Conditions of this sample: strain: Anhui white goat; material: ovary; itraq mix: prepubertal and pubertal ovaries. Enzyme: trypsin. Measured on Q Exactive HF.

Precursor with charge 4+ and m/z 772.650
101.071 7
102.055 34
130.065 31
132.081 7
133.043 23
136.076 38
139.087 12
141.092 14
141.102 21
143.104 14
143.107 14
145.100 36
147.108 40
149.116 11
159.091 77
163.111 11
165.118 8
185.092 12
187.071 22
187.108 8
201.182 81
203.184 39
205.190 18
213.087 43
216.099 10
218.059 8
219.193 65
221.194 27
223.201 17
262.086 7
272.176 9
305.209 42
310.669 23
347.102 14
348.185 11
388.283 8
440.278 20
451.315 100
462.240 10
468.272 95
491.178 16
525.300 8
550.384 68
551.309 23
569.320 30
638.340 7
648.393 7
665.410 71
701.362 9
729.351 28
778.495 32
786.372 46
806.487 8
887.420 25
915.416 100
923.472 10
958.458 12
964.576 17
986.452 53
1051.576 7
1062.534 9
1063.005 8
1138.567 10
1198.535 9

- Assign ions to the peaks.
  101.071 [imm(Q)]; 102.055 [imm(E)]; 133.043 [imm(C(cam))]; 136.076 [imm(Y)]; 159.091 [imm(W)]; 185.092 [int PD-CO]; 187.071 [int GE]; 213.087 [int PD]; 216.099 [int SQ]; 218.059 [int C[Carbamidomethyl]G]; 262.086 [int TC[Carbamidomethyl]]; 305.209 [intact tag]; 347.102 [int C[Carbamidomethyl]GE]; 440.278 [a1]; 451.315 [y1]; 468.272 [b1]; 491.178 [int PDYD]; 550.384 [y2]; 551.309 [b2-H2O]; 569.320 [b2]; 648.393 [int K[iTRAQ8plex]SQ]; 665.410 [y3]; 701.362 [a3]; 729.351 [b3]; 778.495 [y4]; 786.372 [b4]; 806.487 [y8++]; 887.420 [a5]; 915.416 [b5]; 923.472 [int PDYDK[iTRAQ8plex]]; 958.458 [a6]; 964.576 [y5]; 986.452 [b6]; 1051.576 [y12++]; 1198.535 [b8]

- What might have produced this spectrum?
  [iTRAQ8plex]-YTC[Carbamidomethyl]GEAPDYDK[iTRAQ8plex]SQWLDVK[iTRAQ8plex] [99%]

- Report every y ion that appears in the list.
  y1, y2, y3, y4, y5, y8 and y12.

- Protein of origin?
  Glutathione S-transferase (A0A8C2RMX6), residues 49 to 66 (not unique: other genes encoding it, 2).